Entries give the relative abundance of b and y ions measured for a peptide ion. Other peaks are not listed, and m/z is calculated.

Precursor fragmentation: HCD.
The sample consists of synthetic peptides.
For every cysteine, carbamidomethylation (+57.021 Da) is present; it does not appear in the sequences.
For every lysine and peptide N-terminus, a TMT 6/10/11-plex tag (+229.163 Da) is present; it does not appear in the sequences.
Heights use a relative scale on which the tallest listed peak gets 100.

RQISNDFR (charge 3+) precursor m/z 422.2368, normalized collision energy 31
175.12 12 "y1+";
193.64 3 "b1++";
257.67 4 "b2++";
314.21 1 "b3++";
322.19 69 "y2+";
357.73 2 "b4++";
386.27 3 "b1+";
414.75 8 "b5++";
437.21 2 "y3+";
472.26 100 "b6++";
545.80 3 "b7++";
551.26 4 "y4+";
638.29 9 "y5+";
751.37 2 "y6+";
879.43 1 "y7+"

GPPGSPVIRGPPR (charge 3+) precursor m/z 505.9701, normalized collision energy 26
175.12 49 "y1+";
272.17 5 "y2+";
287.19 59 "b1+";
291.68 7 "y5++";
348.22 7 "y6++";
369.22 19 "y3+";
384.24 12 "b2+";
426.25 71 "y4+";
446.28 14 "y8++";
489.80 7 "y9++";
538.32 36 "b4+";
545.83 68 "b9++";
566.83 14 "y11++";
574.34 39 "b10++";
615.36 100 "y12++";
622.87 8 "b11++";
625.35 100 "b5+";
671.40 50 "b12++";
821.47 30 "b7+";
934.56 8 "b8+"

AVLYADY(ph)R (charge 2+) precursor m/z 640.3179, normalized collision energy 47
175.12 37 "y1+";
301.21 70 "b1+";
400.28 53 "b2+";
418.15 100 "y2+";
513.36 29 "b3+";
533.18 3 "y3+";
604.21 2 "y4+";
676.42 7 "b4+";
747.46 2 "b5+";
767.28 3 "y5+";
862.49 3 "b6+";
880.36 2 "y6+";
979.43 1 "y7+"

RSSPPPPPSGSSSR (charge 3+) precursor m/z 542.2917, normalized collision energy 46
175.12 15 "y1+";
193.64 5 "b1++";
237.16 6 "b2++";
262.15 3 "y2+";
280.67 11 "b3++";
329.20 36 "b4++";
339.16 6 "y7++";
377.72 100 "b5++";
386.27 4 "b1+";
387.69 5 "y8++";
426.25 27 "b6++";
436.22 2 "y4+";
474.78 3 "b7++";
493.24 4 "y5+";
560.34 3 "b3+";
580.27 6 "y6+";
677.32 35 "y7+";
774.37 32 "y8+";
871.43 16 "y9+";
968.48 3 "y10+"

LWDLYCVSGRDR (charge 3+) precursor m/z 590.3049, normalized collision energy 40
175.12 37 "y1+";
252.14 2 "y4++";
290.15 6 "y2+";
295.65 3 "y5++";
343.25 20 "b1+";
345.19 3 "y6++";
425.20 5 "y7++";
503.27 1 "y4+";
506.74 5 "y8++";
529.33 8 "b2+";
563.28 23 "y9++";
590.30 22 "y5+";
620.79 3 "y10++";
644.36 100 "b3+";
689.37 3 "y6+";
713.83 7 "y11++";
740.38 2 "b10++";
757.44 38 "b4+";
797.90 5 "b11++";
849.40 4 "y7+";
920.51 12 "b5+";
1012.46 2 "y8+";
1080.54 3 "b6+"

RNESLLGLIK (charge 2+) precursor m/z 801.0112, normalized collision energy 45
376.28 100 "y1+";
386.27 37 "b1+";
415.24 3 "b5++";
471.78 2 "b6++";
489.36 30 "y2+";
602.44 8 "y3+";
629.36 19 "b3+";
659.47 25 "y4+";
716.39 10 "b4+";
772.55 11 "y5+";
829.47 10 "b5+";
885.63 4 "y6+";
942.56 6 "b6+";
972.67 5 "y7+";
999.58 21 "b7+";
1112.66 12 "b8+";
1215.75 5 "y9+";
1225.75 8 "b9+"

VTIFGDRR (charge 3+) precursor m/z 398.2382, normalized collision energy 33
166.11 100 "y2++";
175.12 39 "y1+";
223.63 4 "y3++";
252.14 5 "y4++";
325.67 14 "y5++";
329.24 26 "b1+";
331.22 16 "y2+";
382.21 4 "y6++";
430.29 78 "b2+";
432.74 19 "y7++";
446.25 1 "y3+";
503.27 6 "y4+";
509.80 6 "b7++";
543.37 32 "b3+";
650.34 4 "y5+";
747.46 1 "b5+";
862.49 10 "b6+";
864.47 2 "y7+"

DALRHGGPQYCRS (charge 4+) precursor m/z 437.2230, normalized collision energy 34
262.15 2 "y2+";
274.83 10 "b5+++";
293.84 7 "b6+++";
312.85 9 "b7+++";
343.21 6 "b4++";
345.20 5 "b1+";
387.88 2 "b9+++";
411.74 4 "b5++";
416.23 2 "b2+";
422.18 15 "y3+";
440.25 9 "b6++";
468.76 100 "b7++";
517.29 4 "b8++";
529.32 1 "b3+";
581.32 8 "b9++";
585.24 27 "y4+";
685.42 1 "b4+";
713.30 5 "y5+"